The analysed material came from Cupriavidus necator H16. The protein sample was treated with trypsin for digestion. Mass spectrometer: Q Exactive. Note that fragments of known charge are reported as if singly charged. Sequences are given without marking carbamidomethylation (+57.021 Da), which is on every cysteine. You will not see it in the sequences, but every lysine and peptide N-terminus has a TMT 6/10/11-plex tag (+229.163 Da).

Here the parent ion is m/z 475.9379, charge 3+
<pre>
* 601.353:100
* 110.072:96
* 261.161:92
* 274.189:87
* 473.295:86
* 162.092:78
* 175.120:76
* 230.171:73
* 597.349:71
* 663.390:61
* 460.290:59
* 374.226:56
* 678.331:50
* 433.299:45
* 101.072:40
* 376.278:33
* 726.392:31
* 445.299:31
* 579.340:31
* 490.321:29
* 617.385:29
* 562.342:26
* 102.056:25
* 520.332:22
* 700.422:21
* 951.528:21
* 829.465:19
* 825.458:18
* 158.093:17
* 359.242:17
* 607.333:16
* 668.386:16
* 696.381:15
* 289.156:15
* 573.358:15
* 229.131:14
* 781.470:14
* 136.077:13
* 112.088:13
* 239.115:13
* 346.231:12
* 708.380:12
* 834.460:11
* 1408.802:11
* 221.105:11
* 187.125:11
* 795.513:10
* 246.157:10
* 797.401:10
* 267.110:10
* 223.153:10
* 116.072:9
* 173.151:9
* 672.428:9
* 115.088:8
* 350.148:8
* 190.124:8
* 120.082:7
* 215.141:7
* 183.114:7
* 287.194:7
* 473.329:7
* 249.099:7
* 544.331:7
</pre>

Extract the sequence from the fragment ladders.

Charge 3+ and m/z 475.9379 put the neutral mass of the precursor at 1424.792 Da.

Series: y; read from: C-terminus; start: water plus a proton (19.018):
y1 175.120: +156.102 = R
y2 246.157: +71.037 = A
y3 359.242: +113.085 = L/I
y4 460.290: +101.048 = T
y5 597.349: +137.059 = H
y6 726.392: +129.043 = E
y7 825.458: +99.066 = V
Subtracting the last y ion from MH+: 600.34 = residues not identified by this step

b series, read from the N-terminus, starting from a proton (1.007):
b1 287.194: +286.187 = G with the terminal +229.16
b2 374.226: +87.032 = S
b3 473.295: +99.069 = V
b4 601.353: +128.058 = Q
b5 700.422: +99.069 = V
b6 829.465: +129.043 = E

The match is GSVQVEHTLAR (calculated mass 1424.794 Da). The ladders do not distinguish L from I.

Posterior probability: 0.99
Annotated peaks:
101.072,Q immonium
102.056,E immonium
110.072,H immonium
112.088,R-NH3 immonium
158.093,y1-NH3
175.120,y1
215.141,int(TL)
221.105,int(HT-H2O)
229.131,y2-NH3
230.171,tag ion
239.115,int(HT)
246.157,y2
249.099,int(EH-H2O)
267.110,int(EH)
287.194,b1
346.231,a2
359.242,y3
374.226,b2
445.299,a3
460.290,y4
473.295,b3
573.358,a4
579.340,y5-H2O
597.349,y5
601.353,b4
672.428,a5
700.422,b5
708.380,y6-H2O
726.392,y6
825.458,y7
829.465,b6